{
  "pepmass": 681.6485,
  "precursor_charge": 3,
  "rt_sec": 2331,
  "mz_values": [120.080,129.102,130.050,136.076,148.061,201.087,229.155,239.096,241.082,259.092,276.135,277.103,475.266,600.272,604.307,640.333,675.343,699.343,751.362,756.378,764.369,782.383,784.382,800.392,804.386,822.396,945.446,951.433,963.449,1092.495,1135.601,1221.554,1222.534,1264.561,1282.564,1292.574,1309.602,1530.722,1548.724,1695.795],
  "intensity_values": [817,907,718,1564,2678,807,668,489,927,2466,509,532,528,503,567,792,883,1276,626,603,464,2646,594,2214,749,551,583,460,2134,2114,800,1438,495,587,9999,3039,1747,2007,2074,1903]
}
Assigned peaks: 120.08 = imm F, 130.05 = y1-H2O+, 136.08 = imm Y, 148.06 = y1+, 201.09 = b2+, 259.09 = y2-H2O+, 276.14 = int(QF), 277.10 = y2+, 475.27 = int(AKQF), 600.27 = b5+, 699.34 = b6+, 751.36 = y6+, 782.38 = b7-H2O+, 800.39 = b7+, 804.39 = y7-H2O+, 822.40 = y7+, 945.45 = b8-H2O+, 951.43 = y8+, 963.45 = b8+, 1092.50 = b9+, 1221.55 = b10+, 1292.57 = b11+, 1530.72 = b13-H2O+, 1548.72 = b13+, 1695.80 = b14+
Candidate peptides:
#1 EAQRDVTYEEAKQFAEE (confidence 99%)
PTMs: none | Chemical formula: C87H131N23O34 | Theoretical neutral mass: 2041.9229 Da | Matched intensity: 63% | Cleavages seen: 12 of 16 | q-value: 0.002 | Species: Homo sapiens

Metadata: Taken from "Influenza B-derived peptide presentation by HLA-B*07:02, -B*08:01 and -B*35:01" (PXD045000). Material from Homo sapiens was analysed. Cryomilled cell lysis, HLA-I immunoaffinity purification with W6/32, acid elution, RP-HPLC fractionation pooled into 9 pools, iRT peptides spiked; DDA LC-MS/MS on Q Exactive Plus. Take into account that no protease digestion was applied to these peptides.